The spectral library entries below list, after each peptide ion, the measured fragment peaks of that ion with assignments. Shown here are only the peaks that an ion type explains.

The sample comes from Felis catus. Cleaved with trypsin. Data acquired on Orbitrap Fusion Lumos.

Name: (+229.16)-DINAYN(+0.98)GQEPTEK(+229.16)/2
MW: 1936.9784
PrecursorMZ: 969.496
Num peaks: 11
230.1694 93 whole tag
345.1963 58 b1
376.2753 40 y1
643.3604 43 b4
703.4174 100 y4
806.4282 32 b5
832.4623 28 y5
921.4485 71 b6
1017.5414 60 y7
1235.5668 28 b9
1366.6538 20 y10
Reliability: 0.99

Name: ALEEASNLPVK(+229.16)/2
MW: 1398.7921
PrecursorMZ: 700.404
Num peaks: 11
157.1327 14 a2
185.1278 7 b2
230.1696 41 whole tag
314.1701 9 b3
330.1288 9 int. EEA
376.2750 55 y1
443.2173 7 b4
572.3958 100 y3
685.4837 12 y4
799.5259 12 y5
886.5509 11 y6
Reliability: 0.99